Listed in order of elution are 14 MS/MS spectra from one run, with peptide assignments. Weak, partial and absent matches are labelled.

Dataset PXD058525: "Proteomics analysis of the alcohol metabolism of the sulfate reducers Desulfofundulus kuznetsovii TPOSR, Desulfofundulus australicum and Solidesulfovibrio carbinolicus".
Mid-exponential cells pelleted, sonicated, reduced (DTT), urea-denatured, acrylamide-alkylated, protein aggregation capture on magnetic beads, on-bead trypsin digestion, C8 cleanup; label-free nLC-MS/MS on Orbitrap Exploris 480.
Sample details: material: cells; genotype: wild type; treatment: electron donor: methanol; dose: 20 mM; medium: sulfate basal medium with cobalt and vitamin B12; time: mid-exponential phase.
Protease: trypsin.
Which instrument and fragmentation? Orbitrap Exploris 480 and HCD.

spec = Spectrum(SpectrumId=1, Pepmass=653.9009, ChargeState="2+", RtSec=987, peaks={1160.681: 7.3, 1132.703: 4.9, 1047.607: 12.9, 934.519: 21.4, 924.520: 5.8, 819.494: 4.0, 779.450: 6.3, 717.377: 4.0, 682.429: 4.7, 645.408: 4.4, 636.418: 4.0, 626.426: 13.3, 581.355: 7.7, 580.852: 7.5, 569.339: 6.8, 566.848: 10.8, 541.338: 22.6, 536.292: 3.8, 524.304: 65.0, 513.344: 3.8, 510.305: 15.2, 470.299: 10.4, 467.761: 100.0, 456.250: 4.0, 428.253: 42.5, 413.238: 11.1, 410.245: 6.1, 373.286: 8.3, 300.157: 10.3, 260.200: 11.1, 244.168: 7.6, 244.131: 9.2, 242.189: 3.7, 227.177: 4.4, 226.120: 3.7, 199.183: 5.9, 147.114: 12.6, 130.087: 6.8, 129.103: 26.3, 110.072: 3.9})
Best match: ILRPTTHDLIK, 0.99
Ion assignments: [(147.114, "y1 +K"), (260.200, "y2 +I"), (373.286, "y3 +L"), (924.520, "y8"), (227.177, "b2 +IL"), (682.429, "b6"), (819.494, "b7 +H"), (410.245, "b7(2+)"), (934.519, "b8 +D"), (467.761, "b8(2+)"), (1047.607, "b9 +L"), (524.304, "b9(2+)"), (1160.681, "b10 +I"), (580.852, "b10(2+)"), (129.103, "y1-H2O"), (130.087, "y1-NH3"), (242.189, "y2-H2O"), (470.299, "y4-H2O"), (199.183, "a2"), (300.157, "internal PTT"), (110.072, "imm(H)"), (581.355, "b10(2+) 13C")]

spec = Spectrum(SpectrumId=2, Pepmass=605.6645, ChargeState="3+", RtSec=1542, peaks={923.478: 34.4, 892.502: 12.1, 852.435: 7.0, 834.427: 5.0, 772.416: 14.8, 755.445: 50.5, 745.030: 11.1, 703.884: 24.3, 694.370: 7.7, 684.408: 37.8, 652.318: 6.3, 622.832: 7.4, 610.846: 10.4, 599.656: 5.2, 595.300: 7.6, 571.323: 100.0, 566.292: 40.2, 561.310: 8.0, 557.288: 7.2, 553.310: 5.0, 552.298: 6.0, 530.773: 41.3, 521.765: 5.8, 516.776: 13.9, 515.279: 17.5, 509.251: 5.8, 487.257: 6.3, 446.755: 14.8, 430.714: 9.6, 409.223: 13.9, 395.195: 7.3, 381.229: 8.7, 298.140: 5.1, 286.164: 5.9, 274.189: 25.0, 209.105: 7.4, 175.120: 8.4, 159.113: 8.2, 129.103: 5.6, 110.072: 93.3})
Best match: GTIHWVSAAHALPAEVR, 0.99
Ion assignments: [(175.120, "y1 +R"), (274.189, "y2 +V"), (571.323, "y5 +PAE"), (286.164, "y5(2+)"), (684.408, "y6 +L"), (755.445, "y7 +A"), (892.502, "y8 +H"), (446.755, "y8(2+)"), (561.310, "y11(2+) +SAA"), (610.846, "y12(2+) +V"), (703.884, "y13(2+) +W"), (772.416, "y14(2+) +H"), (515.279, "y14(3+)"), (409.223, "b4"), (595.300, "b5 +W"), (694.370, "b6 +V"), (852.435, "b8 +SA"), (923.478, "b9 +A"), (530.773, "b10(2+) +H"), (566.292, "b11(2+) +A"), (622.832, "b12(2+) +L"), (553.310, "y5-H2O"), (552.298, "y11-H2O(2+)"), (834.427, "b8-H2O"), (521.765, "b10-H2O(2+)"), (557.288, "b11-H2O(2+)"), (381.229, "a4"), (599.656, "precursor-H2O(3+)"), (209.105, "internal AH"), (298.140, "internal PAE"), (110.072, "imm(H)")]

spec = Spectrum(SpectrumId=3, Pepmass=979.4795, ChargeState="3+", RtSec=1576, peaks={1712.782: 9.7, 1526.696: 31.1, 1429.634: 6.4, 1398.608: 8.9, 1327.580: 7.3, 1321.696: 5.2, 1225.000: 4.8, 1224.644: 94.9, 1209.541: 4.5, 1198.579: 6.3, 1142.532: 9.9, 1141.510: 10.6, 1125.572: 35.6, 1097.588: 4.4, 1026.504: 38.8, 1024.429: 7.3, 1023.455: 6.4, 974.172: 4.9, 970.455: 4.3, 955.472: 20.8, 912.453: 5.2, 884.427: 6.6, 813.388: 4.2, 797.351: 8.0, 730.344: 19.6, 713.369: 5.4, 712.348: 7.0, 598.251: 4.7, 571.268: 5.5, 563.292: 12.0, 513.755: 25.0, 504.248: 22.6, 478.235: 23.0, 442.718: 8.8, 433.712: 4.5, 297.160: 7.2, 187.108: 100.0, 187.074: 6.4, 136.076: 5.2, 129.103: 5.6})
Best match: YAHPSGVTAAAVVPPPPDPEPQGEGEAQPA, 0.90
Ion assignments: [(187.108, "y2 +PA"), (1209.541, "y12"), (1712.782, "y17"), (712.348, "b7"), (813.388, "b8 +T"), (884.427, "b9 +A"), (442.718, "b9(2+)"), (955.472, "b10 +A"), (478.235, "b10(2+)"), (1026.504, "b11 +A"), (513.755, "b11(2+)"), (1125.572, "b12 +V"), (563.292, "b12(2+)"), (1224.644, "b13 +V"), (1321.696, "b14 +P"), (433.712, "b9-H2O(2+)"), (504.248, "internal PPPPD"), (598.251, "internal PQGEGE"), (136.076, "imm(Y)")]

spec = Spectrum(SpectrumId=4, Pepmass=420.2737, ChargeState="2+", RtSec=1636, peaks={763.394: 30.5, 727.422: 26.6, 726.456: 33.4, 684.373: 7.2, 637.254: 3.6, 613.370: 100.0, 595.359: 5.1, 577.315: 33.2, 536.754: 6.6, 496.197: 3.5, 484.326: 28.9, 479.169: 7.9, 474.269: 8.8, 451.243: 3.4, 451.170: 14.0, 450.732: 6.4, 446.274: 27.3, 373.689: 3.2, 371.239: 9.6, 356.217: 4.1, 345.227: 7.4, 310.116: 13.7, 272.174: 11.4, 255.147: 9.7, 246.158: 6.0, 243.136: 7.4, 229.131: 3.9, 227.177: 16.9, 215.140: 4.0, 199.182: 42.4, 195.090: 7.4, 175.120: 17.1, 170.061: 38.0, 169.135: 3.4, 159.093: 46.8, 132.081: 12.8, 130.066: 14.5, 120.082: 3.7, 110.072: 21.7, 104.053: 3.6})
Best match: ILELVPR, 0.99
Ion assignments: [(175.120, "y1 +R"), (272.174, "y2 +P"), (371.239, "y3 +V"), (484.326, "y4 +L"), (613.370, "y5 +E"), (726.456, "y6 +L"), (227.177, "b2 +IL"), (356.217, "b3 +E"), (255.147, "y2-NH3"), (595.359, "y5-H2O"), (199.182, "a2"), (215.140, "internal LE-CO"), (243.136, "internal LE")]
Probably mixed in: WDGHWMTVAR [z=3] - y2 246.158, y3 345.227, y4 446.274, b4 496.197, y5 577.315, y6 763.394

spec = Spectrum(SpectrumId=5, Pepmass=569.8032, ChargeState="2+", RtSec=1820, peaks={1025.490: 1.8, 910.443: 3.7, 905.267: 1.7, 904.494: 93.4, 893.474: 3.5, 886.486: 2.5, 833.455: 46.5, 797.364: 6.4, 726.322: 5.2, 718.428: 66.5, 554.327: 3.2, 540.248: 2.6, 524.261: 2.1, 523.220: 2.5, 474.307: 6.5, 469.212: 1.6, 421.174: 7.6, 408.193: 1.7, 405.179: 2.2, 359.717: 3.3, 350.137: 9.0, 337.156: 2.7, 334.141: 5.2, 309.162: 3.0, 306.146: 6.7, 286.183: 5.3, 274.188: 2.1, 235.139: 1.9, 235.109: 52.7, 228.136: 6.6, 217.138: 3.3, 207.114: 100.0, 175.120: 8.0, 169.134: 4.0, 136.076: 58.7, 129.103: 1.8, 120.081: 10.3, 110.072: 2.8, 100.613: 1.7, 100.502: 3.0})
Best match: AYADFPSIVR, 0.99
Ion assignments: [(175.120, "y1 +R"), (274.188, "y2 +V"), (474.307, "y4 +SI"), (286.183, "y5(2+) +P"), (718.428, "y6 +F"), (359.717, "y6(2+)"), (833.455, "y7 +D"), (904.494, "y8 +A"), (235.109, "b2 +AY"), (306.146, "b3 +A"), (421.174, "b4 +D"), (554.327, "y5-NH3"), (886.486, "y8-H2O"), (207.114, "a2"), (334.141, "internal ADF"), (350.137, "internal YAD"), (120.081, "imm(F)"), (136.076, "imm(Y)")]

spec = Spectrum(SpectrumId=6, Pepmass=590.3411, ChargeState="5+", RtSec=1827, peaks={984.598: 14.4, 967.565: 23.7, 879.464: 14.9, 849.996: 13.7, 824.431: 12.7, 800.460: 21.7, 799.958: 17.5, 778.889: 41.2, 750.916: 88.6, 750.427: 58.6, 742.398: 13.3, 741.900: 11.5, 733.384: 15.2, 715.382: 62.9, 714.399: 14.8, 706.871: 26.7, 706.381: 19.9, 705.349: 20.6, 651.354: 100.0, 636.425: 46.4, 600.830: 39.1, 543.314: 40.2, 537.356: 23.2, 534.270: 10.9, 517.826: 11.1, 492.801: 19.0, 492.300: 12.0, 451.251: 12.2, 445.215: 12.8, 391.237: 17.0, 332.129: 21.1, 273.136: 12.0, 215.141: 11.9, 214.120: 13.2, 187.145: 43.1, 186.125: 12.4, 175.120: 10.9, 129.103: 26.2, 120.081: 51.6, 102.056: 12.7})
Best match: RPLIGVVNSANEVVPGHIHLNTIAEAVK, 0.60; alternatively something unlisted, 0.40
Ion assignments: [(750.427, "y14(2+)"), (799.958, "y15(2+) +V"), (537.356, "b5"), (636.425, "b6 +V"), (129.103, "y1-H2O"), (714.399, "y7-NH3"), (741.900, "y14-NH3(2+)"), (175.120, "b3-H2O(2+)"), (102.056, "imm(E)"), (742.398, "y14-NH3(2+) 13C"), (800.460, "y15(2+) 13C")]

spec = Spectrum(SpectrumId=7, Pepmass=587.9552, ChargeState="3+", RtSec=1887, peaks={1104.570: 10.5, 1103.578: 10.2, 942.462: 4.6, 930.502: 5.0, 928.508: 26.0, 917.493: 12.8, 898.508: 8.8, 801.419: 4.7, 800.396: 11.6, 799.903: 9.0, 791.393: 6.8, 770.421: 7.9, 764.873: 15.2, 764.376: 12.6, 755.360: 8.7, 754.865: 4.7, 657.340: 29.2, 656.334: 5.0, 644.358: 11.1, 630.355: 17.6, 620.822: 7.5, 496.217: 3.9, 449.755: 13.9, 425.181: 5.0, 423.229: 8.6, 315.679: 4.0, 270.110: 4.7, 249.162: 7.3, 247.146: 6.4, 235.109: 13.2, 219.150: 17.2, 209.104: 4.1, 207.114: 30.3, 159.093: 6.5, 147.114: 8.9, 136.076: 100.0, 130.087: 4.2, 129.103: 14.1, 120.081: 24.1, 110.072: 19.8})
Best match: YATDAHWFLPHFEK, 0.99
Ion assignments: [(147.114, "y1 +K"), (423.229, "y3 +FE"), (657.340, "y5 +PH"), (770.421, "y6 +L"), (917.493, "y7 +F"), (1103.578, "y8 +W"), (620.822, "y9(2+) +H"), (656.334, "y10(2+) +A"), (764.376, "y12(2+) +TD"), (799.903, "y13(2+) +A"), (235.109, "b2 +YA"), (129.103, "y1-H2O"), (130.087, "y1-NH3"), (207.114, "a2"), (209.104, "internal AH"), (425.181, "internal TDAH"), (110.072, "imm(H)"), (120.081, "imm(F)"), (136.076, "imm(Y)"), (159.093, "imm(W)"), (764.873, "y12(2+) 13C")]

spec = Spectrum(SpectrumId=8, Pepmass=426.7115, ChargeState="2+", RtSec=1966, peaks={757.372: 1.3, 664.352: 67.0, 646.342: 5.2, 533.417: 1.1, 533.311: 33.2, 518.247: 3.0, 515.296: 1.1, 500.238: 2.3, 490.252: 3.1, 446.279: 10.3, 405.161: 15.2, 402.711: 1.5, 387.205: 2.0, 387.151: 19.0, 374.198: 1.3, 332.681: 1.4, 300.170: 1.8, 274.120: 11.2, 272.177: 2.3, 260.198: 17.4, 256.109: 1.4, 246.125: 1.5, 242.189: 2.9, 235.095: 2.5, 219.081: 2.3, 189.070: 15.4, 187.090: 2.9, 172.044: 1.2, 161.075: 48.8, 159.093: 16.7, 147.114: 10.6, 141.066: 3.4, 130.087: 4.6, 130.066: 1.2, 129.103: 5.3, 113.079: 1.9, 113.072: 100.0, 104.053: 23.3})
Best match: GMMSWLK, 0.99
Ion assignments: [(147.114, "y1 +K"), (260.198, "y2 +L"), (446.279, "y3 +W"), (533.311, "y4 +S"), (664.352, "y5 +M"), (332.681, "y5(2+)"), (189.070, "b2 +GM"), (129.103, "y1-H2O"), (130.087, "y1-NH3"), (242.189, "y2-H2O"), (515.296, "y4-H2O"), (646.342, "y5-H2O"), (161.075, "a2"), (219.081, "internal MS"), (246.125, "internal SW-CO"), (256.109, "internal SW-H2O"), (272.177, "internal WL-CO"), (274.120, "internal SW"), (300.170, "internal WL"), (387.151, "internal MSW-H2O"), (387.205, "internal SWL"), (405.161, "internal MSW"), (518.247, "internal MSWL"), (104.053, "imm(M)"), (159.093, "imm(W)")]

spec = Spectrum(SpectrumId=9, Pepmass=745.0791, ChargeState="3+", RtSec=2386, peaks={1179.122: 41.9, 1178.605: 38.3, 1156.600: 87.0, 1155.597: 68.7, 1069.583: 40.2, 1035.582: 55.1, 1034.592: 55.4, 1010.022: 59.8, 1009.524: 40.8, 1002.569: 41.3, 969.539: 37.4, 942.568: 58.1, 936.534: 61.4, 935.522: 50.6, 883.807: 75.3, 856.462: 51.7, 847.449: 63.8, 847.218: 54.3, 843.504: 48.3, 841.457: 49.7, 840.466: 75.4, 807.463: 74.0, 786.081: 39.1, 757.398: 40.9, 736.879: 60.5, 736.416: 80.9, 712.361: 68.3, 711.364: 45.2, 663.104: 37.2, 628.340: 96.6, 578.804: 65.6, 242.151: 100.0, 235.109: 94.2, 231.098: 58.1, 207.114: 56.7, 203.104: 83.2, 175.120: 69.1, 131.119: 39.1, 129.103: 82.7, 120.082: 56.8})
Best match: TEPYKPGDVVLVQYELAALK, 0.60; alternatively something unlisted, 0.40
Ion assignments: [(807.463, "y7"), (935.522, "y8 +Q"), (1034.592, "y9 +V"), (231.098, "b2 +TE"), (129.103, "y1-H2O"), (203.104, "a2")]

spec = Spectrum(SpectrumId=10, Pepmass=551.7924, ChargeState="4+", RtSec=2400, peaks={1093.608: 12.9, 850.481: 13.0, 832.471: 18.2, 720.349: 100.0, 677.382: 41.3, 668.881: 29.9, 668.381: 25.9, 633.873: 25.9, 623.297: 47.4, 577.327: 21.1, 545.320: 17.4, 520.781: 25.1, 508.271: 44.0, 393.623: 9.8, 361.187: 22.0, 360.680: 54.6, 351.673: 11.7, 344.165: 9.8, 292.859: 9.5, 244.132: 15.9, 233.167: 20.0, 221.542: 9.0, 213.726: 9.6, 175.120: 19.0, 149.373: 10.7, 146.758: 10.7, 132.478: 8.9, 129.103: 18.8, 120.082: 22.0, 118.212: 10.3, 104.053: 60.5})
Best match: LFDKPPRADLLSMPDFWR, 0.90
Ion assignments: [(175.120, "y1 +R"), (508.271, "y3 +FW"), (623.297, "y4 +D"), (720.349, "y5 +P"), (360.680, "y5(2+)"), (520.781, "b9(2+)"), (577.327, "b10(2+) +L"), (633.873, "b11(2+) +L"), (677.382, "b12(2+) +S"), (351.673, "y5-H2O(2+)"), (244.132, "b4-NH3(2+)"), (668.381, "b12-H2O(2+)"), (668.881, "b12-NH3(2+)"), (233.167, "a2"), (104.053, "imm(M)"), (120.082, "imm(F)")]

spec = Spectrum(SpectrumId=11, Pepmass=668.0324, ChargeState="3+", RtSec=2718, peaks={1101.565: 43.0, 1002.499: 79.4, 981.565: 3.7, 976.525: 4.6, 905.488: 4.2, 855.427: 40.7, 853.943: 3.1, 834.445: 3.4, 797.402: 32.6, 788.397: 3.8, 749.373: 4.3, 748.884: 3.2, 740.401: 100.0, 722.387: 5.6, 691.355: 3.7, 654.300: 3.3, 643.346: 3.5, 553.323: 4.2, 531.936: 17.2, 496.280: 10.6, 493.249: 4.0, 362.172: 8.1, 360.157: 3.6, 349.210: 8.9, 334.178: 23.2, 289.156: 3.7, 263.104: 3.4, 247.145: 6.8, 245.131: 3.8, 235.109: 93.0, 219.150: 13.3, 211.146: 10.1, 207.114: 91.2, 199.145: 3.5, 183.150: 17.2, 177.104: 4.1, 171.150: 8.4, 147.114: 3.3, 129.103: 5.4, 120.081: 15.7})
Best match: VVPLPDGEDVDSLLHALGR, 0.90
Ion assignments: [(553.323, "y5"), (981.565, "y9"), (691.355, "y13(2+)"), (748.884, "y14(2+) +D"), (797.402, "y15(2+) +P"), (853.943, "y16(2+) +L"), (199.145, "b2 +VV"), (788.397, "y15-H2O(2+)"), (905.488, "b18-H2O(2+)"), (171.150, "a2")]

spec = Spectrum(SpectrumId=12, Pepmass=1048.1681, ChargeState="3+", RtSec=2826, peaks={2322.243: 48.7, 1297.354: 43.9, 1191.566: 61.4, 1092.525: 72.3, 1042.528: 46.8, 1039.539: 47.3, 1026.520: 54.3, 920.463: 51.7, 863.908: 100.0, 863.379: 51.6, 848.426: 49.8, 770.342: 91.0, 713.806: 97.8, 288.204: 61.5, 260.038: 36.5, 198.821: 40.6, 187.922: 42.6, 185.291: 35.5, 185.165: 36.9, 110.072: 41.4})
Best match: DSDLTHTPM(ox)FHQIEGLLVDEGVSMADLR, 0.60; alternatively something unlisted, 0.40
Ion assignments: [(288.204, "y2 +LR"), (848.426, "y8"), (1191.566, "y11 +VDE"), (713.806, "b12(2+)"), (863.379, "b15(2+) +IEG"), (110.072, "imm(H)")]

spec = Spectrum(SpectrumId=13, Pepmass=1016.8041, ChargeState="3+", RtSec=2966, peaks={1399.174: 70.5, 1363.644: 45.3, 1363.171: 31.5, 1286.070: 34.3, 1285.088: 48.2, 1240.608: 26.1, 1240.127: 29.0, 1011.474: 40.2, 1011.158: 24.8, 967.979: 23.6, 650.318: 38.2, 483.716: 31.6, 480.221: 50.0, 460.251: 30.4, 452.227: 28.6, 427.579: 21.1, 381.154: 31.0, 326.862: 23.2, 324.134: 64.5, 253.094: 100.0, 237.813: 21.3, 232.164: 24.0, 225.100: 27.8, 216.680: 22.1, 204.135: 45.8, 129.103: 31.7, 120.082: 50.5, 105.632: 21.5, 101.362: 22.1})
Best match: DHAGVGDFYGMFEAQEIFDRIPYADGK, 0.90
Ion assignments: [(204.135, "y2 +GK"), (650.318, "y6"), (460.251, "y8(2+) +RI"), (1285.088, "y22(2+)"), (253.094, "b2 +DH"), (324.134, "b3 +A"), (381.154, "b4 +G"), (480.221, "b5 +V"), (129.103, "y1-H2O"), (225.100, "a2"), (452.227, "a5"), (120.082, "imm(F)")]

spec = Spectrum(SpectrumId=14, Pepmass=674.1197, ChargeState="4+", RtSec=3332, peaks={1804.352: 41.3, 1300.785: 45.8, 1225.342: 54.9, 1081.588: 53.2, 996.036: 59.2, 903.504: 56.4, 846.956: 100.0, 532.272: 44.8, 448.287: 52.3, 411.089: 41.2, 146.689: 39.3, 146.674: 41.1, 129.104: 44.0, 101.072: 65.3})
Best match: GASGFLGLNAINGLAHKAENILDELR, 0.60; alternatively something unlisted, 0.40
Ion assignments: [(532.272, "y4"), (903.504, "y16(2+)"), (996.036, "y18(2+) +NA"), (846.956, "b18(2+)"), (1081.588, "b22(2+)"), (101.072, "a2")]